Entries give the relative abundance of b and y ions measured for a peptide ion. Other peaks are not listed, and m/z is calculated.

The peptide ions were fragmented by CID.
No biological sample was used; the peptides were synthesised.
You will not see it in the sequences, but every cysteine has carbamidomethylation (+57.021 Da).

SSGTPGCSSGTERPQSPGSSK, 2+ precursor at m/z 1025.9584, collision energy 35
333.140|1 "b4"
475.251|24 "y5"
562.283|5 "y6"
647.245|3 "b7"
690.342|1 "y7"
782.855|4 "y15 2+"
787.394|24 "y8"
811.365|1 "y16 2+"
859.892|100 "y17 2+"
865.874|3 "b18 2+"
910.416|7 "y18 2+"
938.926|18 "y19 2+"
943.496|22 "y9"
952.906|4 "b20 2+"
979.379|2 "b11"
982.442|4 "y20 2+"
1072.538|7 "y10"
1108.421|1 "b12"
1173.586|3 "y11"
1230.607|8 "y12"
1264.522|22 "b13"
1317.639|13 "y13"
1404.671|11 "y14"
1489.634|8 "b15"
1564.702|1 "y15"
1576.666|18 "b16"
1621.724|3 "y16"
1718.776|11 "y17"
1817.772|2 "b19"

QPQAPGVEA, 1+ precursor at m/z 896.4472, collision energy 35
354.177|2 "b3"
375.187|1 "y4"
425.214|6 "b4"
472.240|100 "y5"
522.267|3 "b5"
543.277|15 "y6"
671.336|9 "y7"
678.357|8 "b7"
768.389|3 "y8"
807.400|18 "b8"

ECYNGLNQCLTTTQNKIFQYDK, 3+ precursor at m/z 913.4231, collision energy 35
290.081|2 "b2"
407.211|2 "y6 2+"
425.203|2 "y3"
453.144|1 "b3"
471.258|1 "y7 2+"
528.280|4 "y8 2+"
553.262|2 "y4"
567.187|3 "b4"
592.309|3 "y9 2+"
624.208|3 "b5"
642.833|8 "y10 2+"
693.357|20 "y11 2+"
700.330|7 "y5"
737.292|2 "b6"
743.880|21 "y12 2+"
800.422|14 "y13 2+"
813.414|8 "y6"
851.335|6 "b7"
880.438|53 "y14 2+"
941.509|2 "y7"
944.467|32 "y15 2+"
963.428|2 "b16 2+"
979.394|2 "b8"
1001.489|100 "y16 2+"
1019.970|2 "b17 2+"
1055.552|3 "y8"
1058.031|17 "y17 2+"
1086.541|74 "y18 2+"
1093.504|2 "b18 2+"
1139.424|2 "b9"
1143.563|42 "y19 2+"
1157.533|3 "b19 2+"
1183.611|2 "y9"
1225.094|43 "y20 2+"
1239.065|3 "b20 2+"
1252.509|2 "b10"
1284.658|2 "y10"
1296.578|2 "b21 2+"
1305.110|1 "y21 2+"
1353.556|1 "b11"

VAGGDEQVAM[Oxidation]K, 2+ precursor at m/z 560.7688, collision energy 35
171.113|12 "b2"
228.134|4 "b3"
285.156|2 "b4"
294.148|15 "y2"
365.185|44 "y3"
400.183|13 "b5"
418.695|3 "y7 2+"
447.205|2 "y8 2+"
464.254|22 "y4"
475.716|80 "y9 2+"
511.235|58 "y10 2+"
529.225|15 "b6"
592.312|15 "y5"
657.284|14 "b7"
721.355|22 "y6"
756.352|22 "b8"
827.389|10 "b9"
836.382|10 "y7"
893.403|11 "y8"
950.425|100 "y9"
974.425|15 "b10"
1021.462|9 "y10"

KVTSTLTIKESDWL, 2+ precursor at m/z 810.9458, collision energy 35
318.181|10 "y2"
329.218|4 "b3"
416.250|2 "b4"
422.761|6 "b8 2+"
433.208|6 "y3"
445.735|8 "y7 2+"
496.258|4 "y8 2+"
517.298|10 "b5"
520.240|2 "y4"
551.329|10 "b10 2+"
552.800|4 "y9 2+"
603.324|6 "y10 2+"
630.382|17 "b6"
649.283|4 "y5"
652.359|38 "b12 2+"
697.364|37 "y12 2+"
731.430|62 "b7"
745.398|100 "b13 2+"
746.898|15 "y13 2+"
777.378|46 "y6"
844.514|40 "b8"
890.462|19 "y7"
972.609|13 "b9"
991.509|27 "y8"
1101.651|12 "b10"
1104.594|17 "y9"
1188.683|8 "b11"
1205.641|6 "y10"
1292.673|8 "y11"
1303.710|25 "b12"
1393.721|21 "y12"
1492.789|10 "y13"

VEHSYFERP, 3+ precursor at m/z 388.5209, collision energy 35
116.071|5 "y1"
183.592|6 "b3 2+"
201.111|8 "y3 2+"
229.118|10 "b2"
272.172|9 "y2"
274.645|42 "y4 2+"
308.640|22 "b5 2+"
356.177|14 "y5 2+"
366.177|25 "b3"
382.174|100 "b6 2+"
401.214|58 "y3"
446.695|3 "b7 2+"
453.209|1 "b4"
468.222|25 "y7 2+"
524.746|18 "b8 2+"
532.743|55 "y8 2+"
548.283|52 "y4"
616.273|13 "b5"
798.378|3 "y6"

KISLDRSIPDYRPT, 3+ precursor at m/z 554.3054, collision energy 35
242.186|2 "b2"
357.219|1 "b6 2+"
374.685|21 "y6 2+"
400.735|1 "b7 2+"
457.277|11 "b8 2+"
505.803|1 "b9 2+"
536.283|48 "y4"
563.317|8 "b10 2+"
610.307|3 "y10 2+"
651.310|3 "y5"
666.849|5 "y11 2+"
710.365|63 "y12 2+"
722.899|3 "b12 2+"
748.362|22 "y6"
766.907|100 "y13 2+"
771.425|4 "b13 2+"
913.547|5 "b8"

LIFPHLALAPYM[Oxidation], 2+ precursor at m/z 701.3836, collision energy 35
227.175|1 "b2"
329.117|6 "y2"
374.244|2 "b3"
426.169|71 "y3"
497.206|25 "y4"
514.765|2 "y9 2+"
588.299|17 "y10 2+"
610.291|4 "y5"
618.861|3 "b11 2+"
644.842|1 "y11 2+"
681.328|4 "y6"
721.440|4 "b6"
792.477|5 "b7"
905.561|27 "b8"
976.598|100 "b9"
1028.523|9 "y9"
1073.651|2 "b10"
1175.592|4 "y10"
1236.714|7 "b11"

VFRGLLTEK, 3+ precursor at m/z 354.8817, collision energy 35
147.113|3 "y1"
189.105|1 "y3 2+"
245.647|5 "y4 2+"
247.144|1 "b2"
276.155|2 "y2"
287.179|3 "b5 2+"
343.721|4 "b6 2+"
377.203|19 "y3"
403.245|1 "b3"
408.751|18 "y7 2+"
458.766|2 "b8 2+"
482.285|100 "y8 2+"
490.287|10 "y4"
573.351|6 "b5"
686.435|1 "b6"

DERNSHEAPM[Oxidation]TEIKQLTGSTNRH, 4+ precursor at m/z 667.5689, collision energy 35
245.077|3 "b2"
290.123|3 "b7 3+"
312.178|3 "y2"
336.165|1 "y6 2+"
338.509|1 "y9 3+"
346.153|1 "b9 3+"
370.160|19 "b6 2+"
386.688|4 "y7 2+"
401.178|1 "b3"
426.221|9 "y3"
434.681|60 "b7 2+"
443.230|4 "y8 2+"
461.916|3 "y12 3+"
470.199|100 "b8 2+"
495.599|1 "y13 3+"
507.260|7 "y9 2+"
509.556|1 "b13 3+"
515.221|4 "b4"
518.726|4 "b9 2+"
527.268|10 "y4"
544.611|3 "y14 3+"
552.255|3 "b14 3+"
571.307|27 "y10 2+"
576.961|39 "y15 3+"
592.243|14 "b10 2+"
594.941|19 "b15 3+"
600.640|31 "y16 3+"
602.253|14 "b5"
614.300|17 "y5"
627.849|27 "y11 2+"
632.635|11 "b16 3+"
642.767|11 "b11 2+"
643.655|9 "y17 3+"
671.322|14 "y6"
685.325|4 "b18 3+"
689.341|3 "y18 3+"
692.371|4 "y12 2+"
707.289|36 "b12 2+"
714.336|7 "b19 3+"
718.352|3 "y19 3+"
739.312|19 "b6"
742.894|10 "y13 2+"
748.018|7 "b20 3+"
756.366|4 "y20 3+"
763.831|41 "b13 2+"
772.370|64 "y7"
786.033|4 "b21 3+"
808.400|4 "y21 3+"
816.412|13 "y14 2+"
827.878|14 "b14 2+"
838.066|24 "b22 3+"
851.414|6 "y22 3+"
864.939|100 "y15 2+"
868.354|29 "b7"
885.454|23 "y8"
891.907|9 "b15 2+"
900.457|30 "y16 2+"
939.391|59 "b8"
948.449|4 "b16 2+"
964.978|7 "y17 2+"
998.973|1 "b17 2+"
1013.512|9 "y9"
1141.607|1 "y10"

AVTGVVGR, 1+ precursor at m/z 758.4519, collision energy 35
232.140|5 "y2"
272.160|3 "b3"
329.182|63 "b4"
331.209|8 "y3"
428.250|100 "b5"
430.277|2 "y4"
487.299|17 "y5"
527.319|27 "b6"
584.340|11 "b7"
588.346|16 "y6"
687.415|6 "y7"

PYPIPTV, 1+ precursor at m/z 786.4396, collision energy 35
261.123|22 "b2"
316.187|62 "y3"
358.176|34 "b3"
429.271|1 "y4"
471.260|100 "b4"
526.324|70 "y5"
568.313|5 "b5"
669.361|7 "b6"
689.387|8 "y6"

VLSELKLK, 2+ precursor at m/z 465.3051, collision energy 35
147.113|2 "y1"
213.160|20 "b2"
260.197|2 "y2"
300.192|3 "b3"
359.229|11 "y6 2+"
388.292|3 "y3"
415.771|18 "y7 2+"
429.234|3 "b4"
501.376|7 "y4"
542.318|3 "b5"
630.419|6 "y5"
670.413|2 "b6"
717.451|100 "y6"
783.497|6 "b7"
830.535|5 "y7"